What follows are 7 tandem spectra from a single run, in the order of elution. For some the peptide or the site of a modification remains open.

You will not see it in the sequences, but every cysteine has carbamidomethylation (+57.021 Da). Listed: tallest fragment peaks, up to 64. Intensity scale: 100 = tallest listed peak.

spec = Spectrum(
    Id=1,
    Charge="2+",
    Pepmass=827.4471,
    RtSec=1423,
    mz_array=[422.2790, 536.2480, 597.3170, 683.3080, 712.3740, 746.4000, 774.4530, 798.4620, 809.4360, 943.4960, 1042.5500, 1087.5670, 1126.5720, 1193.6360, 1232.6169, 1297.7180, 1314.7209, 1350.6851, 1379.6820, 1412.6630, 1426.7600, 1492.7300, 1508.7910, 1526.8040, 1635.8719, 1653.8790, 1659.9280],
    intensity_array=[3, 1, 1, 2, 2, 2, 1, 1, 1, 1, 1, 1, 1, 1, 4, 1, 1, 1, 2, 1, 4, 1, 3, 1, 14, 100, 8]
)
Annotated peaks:
m/z 422.2790: y3
m/z 943.4960: y8
m/z 1042.5500: y9
m/z 1232.6169: b12
m/z 1379.6820: b13
m/z 1508.7910: y14-NH3
m/z 1653.8790: prec
Suggested sequence: KPDGTLVSFTADFKK
Confidence: 90%
Close rivals: none found
Calculated monoisotopic mass: 1652.8774 Da | Mass error: +1.4 ppm | Protein: Out at first protein homolog (OAF, Q86UD1) | Residues the ladder does not order: K1-L6, S8-D12

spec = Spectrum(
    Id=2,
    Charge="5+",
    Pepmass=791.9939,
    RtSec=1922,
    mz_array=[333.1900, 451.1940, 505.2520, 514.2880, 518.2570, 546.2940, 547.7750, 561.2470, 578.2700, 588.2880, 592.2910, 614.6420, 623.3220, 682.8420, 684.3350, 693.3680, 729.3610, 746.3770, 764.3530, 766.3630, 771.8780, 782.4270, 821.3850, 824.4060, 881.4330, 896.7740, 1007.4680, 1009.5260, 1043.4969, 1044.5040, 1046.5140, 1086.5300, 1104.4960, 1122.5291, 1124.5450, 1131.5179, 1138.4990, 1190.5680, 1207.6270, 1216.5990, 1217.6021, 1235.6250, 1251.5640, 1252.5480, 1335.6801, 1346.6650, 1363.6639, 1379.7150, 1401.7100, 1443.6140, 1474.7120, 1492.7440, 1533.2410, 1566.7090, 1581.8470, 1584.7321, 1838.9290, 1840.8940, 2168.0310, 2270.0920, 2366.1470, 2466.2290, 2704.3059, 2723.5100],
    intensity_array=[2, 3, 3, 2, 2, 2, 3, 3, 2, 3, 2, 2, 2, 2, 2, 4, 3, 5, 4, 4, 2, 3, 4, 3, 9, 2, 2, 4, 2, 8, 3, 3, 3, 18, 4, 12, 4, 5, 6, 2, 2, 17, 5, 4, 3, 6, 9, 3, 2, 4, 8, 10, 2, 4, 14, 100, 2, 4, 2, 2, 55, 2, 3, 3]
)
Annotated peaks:
m/z 546.2940: y4
m/z 693.3680: y5
m/z 824.4060: y6
m/z 881.4330: y7
m/z 1044.5040: y8
m/z 1131.5179: y9
m/z 2168.0310: y18
m/z 2366.1470: y20
m/z 1474.7120: y25^2+
m/z 766.3630: b7
m/z 1122.5291: b10
m/z 1235.6250: b11
m/z 1363.6639: b12
m/z 746.3770: b13^2+
m/z 2704.3059: y23-NH3
m/z 1840.8940: y31-H2O^2+
m/z 1217.6021: b11-H2O
m/z 1346.6650: b12-NH3
m/z 1207.6270: a11
m/z 1335.6801: a12
Suggested sequence: SGLFHSHLENLQQVPTSELHEQVTLSYGMFENKR
Confidence: 90%
Close rivals: none found
Calculated monoisotopic mass: 3954.9323 Da | Mass error: +0.2 ppm | Protein: Beta-1,3-N-acetylglucosaminyltransferase lunatic fringe (LFNG, Q8NES3) | Residues the ladder does not order: S1-H7, L8-E9, P15-T16, S17-L25, E31-R34

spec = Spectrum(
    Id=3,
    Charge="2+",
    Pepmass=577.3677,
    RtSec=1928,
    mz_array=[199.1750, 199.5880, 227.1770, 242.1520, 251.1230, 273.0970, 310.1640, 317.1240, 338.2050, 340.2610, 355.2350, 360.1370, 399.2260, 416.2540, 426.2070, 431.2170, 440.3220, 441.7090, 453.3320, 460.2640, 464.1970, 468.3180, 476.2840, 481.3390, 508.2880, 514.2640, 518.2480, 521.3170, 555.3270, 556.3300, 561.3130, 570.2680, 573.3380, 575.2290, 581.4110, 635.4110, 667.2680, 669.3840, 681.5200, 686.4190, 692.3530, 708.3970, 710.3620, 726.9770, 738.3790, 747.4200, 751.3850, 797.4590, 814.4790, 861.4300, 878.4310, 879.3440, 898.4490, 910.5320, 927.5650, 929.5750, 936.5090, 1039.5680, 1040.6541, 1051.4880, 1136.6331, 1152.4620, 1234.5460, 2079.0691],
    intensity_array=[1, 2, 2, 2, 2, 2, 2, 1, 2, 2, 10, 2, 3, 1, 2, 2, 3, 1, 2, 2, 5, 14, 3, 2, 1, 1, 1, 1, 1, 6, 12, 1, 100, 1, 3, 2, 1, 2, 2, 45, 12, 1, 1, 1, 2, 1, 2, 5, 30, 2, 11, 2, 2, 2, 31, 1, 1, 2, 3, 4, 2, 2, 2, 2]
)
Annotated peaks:
m/z 476.2840: y4
m/z 573.3380: y5
m/z 686.4190: y6
m/z 814.4790: y7
m/z 927.5650: y8
m/z 1040.6541: y9
m/z 227.1770: b2
m/z 340.2610: b3
m/z 468.3180: b4
m/z 581.4110: b5
m/z 555.3270: y5-H2O
m/z 669.3840: y6-NH3
m/z 797.4590: y7-NH3
m/z 399.2260: y7-NH3^2+
m/z 910.5320: y8-NH3
m/z 440.3220: a4
m/z 242.1520: LQ internal
m/z 355.2350: LLQ internal
Suggested sequence: LLLQIPSTIR
Confidence: 99%
Close rivals: none found
Calculated monoisotopic mass: 1152.7230 Da | Mass error: -1.9 ppm | Protein: Exostosin-1 (EXT1, Q16394) | Residues the ladder does not order: S7-R10

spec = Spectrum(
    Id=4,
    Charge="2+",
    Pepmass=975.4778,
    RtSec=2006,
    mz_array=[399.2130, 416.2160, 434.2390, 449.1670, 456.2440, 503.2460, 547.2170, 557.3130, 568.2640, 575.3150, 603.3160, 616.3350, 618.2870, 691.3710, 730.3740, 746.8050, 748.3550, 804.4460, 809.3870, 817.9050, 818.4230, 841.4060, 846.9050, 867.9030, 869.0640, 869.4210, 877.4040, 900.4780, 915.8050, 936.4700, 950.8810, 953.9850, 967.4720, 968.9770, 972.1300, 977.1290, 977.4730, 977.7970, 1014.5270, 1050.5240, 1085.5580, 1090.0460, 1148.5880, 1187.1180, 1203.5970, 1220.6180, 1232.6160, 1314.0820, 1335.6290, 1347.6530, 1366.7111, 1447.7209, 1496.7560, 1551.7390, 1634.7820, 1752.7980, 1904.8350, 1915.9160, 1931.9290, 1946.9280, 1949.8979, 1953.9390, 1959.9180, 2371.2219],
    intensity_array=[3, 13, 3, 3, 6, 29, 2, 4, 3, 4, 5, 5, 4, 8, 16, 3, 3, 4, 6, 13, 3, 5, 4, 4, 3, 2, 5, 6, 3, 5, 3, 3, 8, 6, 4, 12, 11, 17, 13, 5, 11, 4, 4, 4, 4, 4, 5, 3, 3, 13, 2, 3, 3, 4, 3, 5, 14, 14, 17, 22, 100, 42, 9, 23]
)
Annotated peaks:
m/z 416.2160: y4
m/z 503.2460: y5
m/z 616.3350: y6
m/z 730.3740: y7
m/z 900.4780: y9
m/z 1014.5270: y10
m/z 1085.5580: y11
m/z 1232.6160: y12
m/z 1347.6530: y13
m/z 1551.7390: y15
m/z 456.2440: b5
m/z 603.3160: b6
m/z 1447.7209: b14
m/z 867.9030: y17-NH3^2+
m/z 575.3150: a6
m/z 449.1670: EGFD internal
Suggested sequence: VVAEGFDFANGINISPDGK
Confidence: 90%
Close rivals: none found
Calculated monoisotopic mass: 1948.9531 Da | Mass error: -6.2 ppm | Protein: Serum paraoxonase/arylesterase 1 (PON1, P27169) | Residues the ladder does not order: V1-E4, G11-I12, P16-K19

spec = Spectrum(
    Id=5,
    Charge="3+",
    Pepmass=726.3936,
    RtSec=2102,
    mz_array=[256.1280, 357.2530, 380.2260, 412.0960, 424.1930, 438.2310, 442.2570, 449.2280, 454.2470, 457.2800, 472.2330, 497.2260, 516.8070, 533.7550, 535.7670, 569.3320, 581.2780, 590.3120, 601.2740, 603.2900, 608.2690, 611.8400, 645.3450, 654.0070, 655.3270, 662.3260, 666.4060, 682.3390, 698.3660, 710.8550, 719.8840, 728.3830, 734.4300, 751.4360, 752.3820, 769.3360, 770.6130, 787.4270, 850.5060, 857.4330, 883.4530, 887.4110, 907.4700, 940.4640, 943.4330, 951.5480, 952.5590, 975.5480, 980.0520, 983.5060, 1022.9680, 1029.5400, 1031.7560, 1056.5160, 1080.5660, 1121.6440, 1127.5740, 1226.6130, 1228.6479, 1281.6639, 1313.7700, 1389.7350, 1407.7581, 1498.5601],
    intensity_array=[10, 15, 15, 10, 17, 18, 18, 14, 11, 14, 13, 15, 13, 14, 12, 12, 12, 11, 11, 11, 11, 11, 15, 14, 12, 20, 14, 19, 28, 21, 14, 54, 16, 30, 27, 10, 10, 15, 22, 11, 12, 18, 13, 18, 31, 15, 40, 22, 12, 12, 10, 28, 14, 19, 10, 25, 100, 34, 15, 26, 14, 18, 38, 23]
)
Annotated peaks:
m/z 438.2310: y4
m/z 751.4360: y7
m/z 850.5060: y8
m/z 951.5480: y9
m/z 1121.6440: y11
m/z 980.0520: y19^2+
m/z 603.2900: b5
m/z 943.4330: b9
m/z 1056.5160: b10
m/z 1226.6130: b12
m/z 516.8070: y10-H2O^2+
m/z 682.3390: b6-H2O
m/z 655.3270: b13-H2O^2+
Suggested sequence: SMVREPGEGLAVTVSLIGAYK
Confidence: 90%
Close rivals: none found
Calculated monoisotopic mass: 2176.1562 Da | Mass error: +1.3 ppm | Protein: Procollagen C-endopeptidase enhancer 1 (PCOLCE, Q15113) | Residues the ladder does not order: S1-M2, V3-E5, P6-G9, A11-V12, S15-I17, G18-K21

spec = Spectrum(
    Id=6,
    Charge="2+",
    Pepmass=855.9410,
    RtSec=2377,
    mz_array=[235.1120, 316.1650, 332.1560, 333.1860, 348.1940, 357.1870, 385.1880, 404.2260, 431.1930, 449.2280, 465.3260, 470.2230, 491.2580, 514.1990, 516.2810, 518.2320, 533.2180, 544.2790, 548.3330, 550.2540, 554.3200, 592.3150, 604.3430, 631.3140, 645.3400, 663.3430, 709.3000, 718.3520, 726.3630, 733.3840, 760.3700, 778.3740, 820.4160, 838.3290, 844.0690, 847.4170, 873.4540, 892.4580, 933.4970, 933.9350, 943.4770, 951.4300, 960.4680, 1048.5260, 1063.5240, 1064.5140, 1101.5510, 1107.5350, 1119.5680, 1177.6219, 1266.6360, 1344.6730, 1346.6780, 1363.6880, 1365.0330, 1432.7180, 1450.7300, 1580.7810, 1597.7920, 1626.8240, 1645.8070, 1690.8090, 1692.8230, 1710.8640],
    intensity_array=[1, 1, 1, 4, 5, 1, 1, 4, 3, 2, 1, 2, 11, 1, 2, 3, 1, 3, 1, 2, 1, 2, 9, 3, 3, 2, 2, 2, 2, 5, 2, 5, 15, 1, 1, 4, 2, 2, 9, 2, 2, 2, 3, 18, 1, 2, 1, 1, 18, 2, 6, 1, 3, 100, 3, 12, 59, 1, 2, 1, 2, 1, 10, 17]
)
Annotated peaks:
m/z 333.1860: y3
m/z 404.2260: y4
m/z 491.2580: y5
m/z 604.3430: y6
m/z 733.3840: y7
m/z 820.4160: y8
m/z 933.4970: y9
m/z 1048.5260: y10
m/z 1119.5680: y11
m/z 1266.6360: y12
m/z 1363.6880: y13
m/z 1450.7300: y14
m/z 1597.7920: y15
m/z 348.1940: b3
m/z 592.3150: b5
m/z 663.3430: b6
m/z 778.3740: b7
m/z 1107.5350: b10
m/z 316.1650: y3-NH3
m/z 1101.5510: y11-H2O
m/z 1346.6780: y13-NH3
m/z 1432.7180: y14-H2O
m/z 1580.7810: y15-NH3
m/z 645.3400: b6-H2O
m/z 760.3700: b7-H2O
m/z 873.4540: b8-H2O
m/z 847.4170: prec-NH3^2+
m/z 1710.8640: prec
m/z 431.1930: PFAD internal
m/z 544.2790: PFADL internal
m/z 631.3140: PFADLS internal
Suggested sequence: IFSPFADLSELSATGR
Confidence: 99%
Close rivals: none found
Calculated monoisotopic mass: 1709.8625 Da | Mass error: +2.9 ppm | Protein: Protein Z-dependent protease inhibitor (SERPINA10, Q9UK55) | Residues the ladder does not order: T14-R16

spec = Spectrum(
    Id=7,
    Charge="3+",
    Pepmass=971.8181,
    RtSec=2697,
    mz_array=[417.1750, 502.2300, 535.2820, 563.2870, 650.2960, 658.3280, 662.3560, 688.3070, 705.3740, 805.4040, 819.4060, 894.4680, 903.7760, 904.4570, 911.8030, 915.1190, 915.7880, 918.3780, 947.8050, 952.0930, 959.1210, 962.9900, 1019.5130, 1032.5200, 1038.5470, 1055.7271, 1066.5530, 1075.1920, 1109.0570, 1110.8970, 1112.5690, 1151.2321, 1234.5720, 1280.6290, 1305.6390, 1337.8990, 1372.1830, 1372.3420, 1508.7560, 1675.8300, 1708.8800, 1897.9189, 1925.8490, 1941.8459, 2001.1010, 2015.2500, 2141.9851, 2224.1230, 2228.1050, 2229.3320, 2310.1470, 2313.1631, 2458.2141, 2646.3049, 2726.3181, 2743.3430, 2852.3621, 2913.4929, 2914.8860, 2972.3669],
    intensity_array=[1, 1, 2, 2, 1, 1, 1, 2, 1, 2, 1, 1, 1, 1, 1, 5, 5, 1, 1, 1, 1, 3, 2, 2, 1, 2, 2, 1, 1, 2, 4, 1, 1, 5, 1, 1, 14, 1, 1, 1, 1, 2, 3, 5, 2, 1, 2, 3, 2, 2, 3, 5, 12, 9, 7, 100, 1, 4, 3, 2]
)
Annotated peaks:
m/z 1508.7560: y13
m/z 805.4040: y14^2+
m/z 1708.8800: y15
m/z 962.9900: y17^2+
m/z 1019.5130: y18^2+
m/z 2224.1230: y19
m/z 1112.5690: y19^2+
m/z 2458.2141: y21
m/z 2646.3049: y23
m/z 2743.3430: y24
m/z 1372.1830: y24^2+
m/z 915.1190: y24^3+
m/z 2726.3181: y24-NH3
m/z 502.2300: SWLD internal
Suggested sequence: AVPSTFSWLDTVTVTQDGLSM[Oxidation]MINRK
Confidence: 50%
Close rivals: AVPSTFSWLDTVTVTQDGLSMM[Oxidation]INRK (confidence 40%)
Positional isomers that this scan does not fully resolve.
Protein: Inter-alpha-trypsin inhibitor heavy chain H3 (ITIH3, Q06033)

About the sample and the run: Sample species: Homo sapiens. Digestion of the proteins employed trypsin. Run on maXis.